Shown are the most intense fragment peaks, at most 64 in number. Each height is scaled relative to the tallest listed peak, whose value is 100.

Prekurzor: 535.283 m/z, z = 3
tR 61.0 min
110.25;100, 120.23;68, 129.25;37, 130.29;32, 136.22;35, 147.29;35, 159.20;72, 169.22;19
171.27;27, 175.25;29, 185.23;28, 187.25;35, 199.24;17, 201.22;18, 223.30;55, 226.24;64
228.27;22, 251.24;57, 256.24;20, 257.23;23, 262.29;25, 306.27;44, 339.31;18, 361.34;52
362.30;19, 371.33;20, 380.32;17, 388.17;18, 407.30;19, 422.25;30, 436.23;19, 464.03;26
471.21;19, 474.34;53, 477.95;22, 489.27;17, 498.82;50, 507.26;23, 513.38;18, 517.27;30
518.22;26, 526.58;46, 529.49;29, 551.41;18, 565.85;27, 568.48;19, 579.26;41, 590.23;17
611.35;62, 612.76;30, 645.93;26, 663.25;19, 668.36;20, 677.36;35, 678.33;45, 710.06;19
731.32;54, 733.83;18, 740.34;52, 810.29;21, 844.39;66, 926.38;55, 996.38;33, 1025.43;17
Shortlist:
1. HLEAQVWEHIVSR (confident)
PTMs: none
Monoisotopic mass: 1602.8267 Da
Explained intensity: 49%
Backbone bonds with an ion: 12 of 12
Source protein: Uncharacterized protein (SPN3US_0213, G5DEV6)
Residues: 149-161
Labelled peaks:
* 110.25 = imm(H)
* 159.20 = imm(W)
* 226.24 = b4²⁺
* 611.35 = y5
* 251.24 = b2
* 223.30 = a2
* 926.38 = y7
* 474.34 = y4
* 361.34 = y3
* 740.34 = y6
* 678.33 = b6
* 306.27 = y5²⁺
* 579.26 = b5
* 677.36 = y11²⁺
* 612.76 = y10²⁺
* 529.49 = prec-H2O³⁺
* 175.25 = y1
* 565.85 = b9²⁺
* 464.03 = y7²⁺
* 262.29 = y2
* 568.48 = y9-H2O²⁺
* 733.83 = y12²⁺
* 513.38 = y8²⁺
* 380.32 = b3
* 1025.43 = y8

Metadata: Derived from Salmonella phage SPN3US. Enzyme used for proteolysis: trypsin. Measurements were performed with Orbitrap Fusion Lumos as the instrument. Fragments were measured at unit resolution, so match them within 0.5 m/z.